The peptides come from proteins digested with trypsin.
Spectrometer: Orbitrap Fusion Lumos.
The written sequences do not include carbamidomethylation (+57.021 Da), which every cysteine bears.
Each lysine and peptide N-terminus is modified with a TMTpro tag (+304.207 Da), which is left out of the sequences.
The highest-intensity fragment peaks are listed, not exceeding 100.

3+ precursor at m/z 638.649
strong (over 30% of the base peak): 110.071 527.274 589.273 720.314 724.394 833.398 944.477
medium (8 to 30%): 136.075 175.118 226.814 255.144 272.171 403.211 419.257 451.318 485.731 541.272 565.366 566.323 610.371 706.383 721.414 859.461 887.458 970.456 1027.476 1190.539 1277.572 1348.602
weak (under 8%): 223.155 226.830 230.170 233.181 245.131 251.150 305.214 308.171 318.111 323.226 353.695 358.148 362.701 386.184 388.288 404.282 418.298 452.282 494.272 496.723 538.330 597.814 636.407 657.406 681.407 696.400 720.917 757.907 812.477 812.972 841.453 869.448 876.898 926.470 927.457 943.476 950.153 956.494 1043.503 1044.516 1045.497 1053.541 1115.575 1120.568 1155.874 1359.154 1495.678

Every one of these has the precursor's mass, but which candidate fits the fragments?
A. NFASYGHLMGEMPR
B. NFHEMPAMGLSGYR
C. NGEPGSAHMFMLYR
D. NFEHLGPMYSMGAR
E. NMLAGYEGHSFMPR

Option A, NFASYGHLMGEMPR.

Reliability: 99%
Marked peaks:
y6: 720.314
b6: 944.477
y7: 833.398
immonium H: 110.071
y5: 589.273
b4: 724.394
y9: 1027.476
b7^2: 541.272
immonium Y: 136.075
b2: 566.323
y2-NH3: 255.144
b5: 887.458
b1: 419.257
y3: 403.211
b4-H2O: 706.383
y8: 970.456
y11: 1277.572
y10: 1190.539
y1: 175.118
y2: 272.171
y8^2: 485.731
y12: 1348.602
a5: 859.461
b8^2: 597.814
b5-H2O: 869.448
internal HL: 251.150
a2: 538.330
whole tag: 305.214
internal GHL: 308.171
internal HL-CO: 223.155
a4: 696.400
internal MGE: 318.111
y13: 1495.678
y3-NH3: 386.184
b6-H2O: 926.470
internal LM: 245.131
internal YGH: 358.148
b6-NH3: 927.457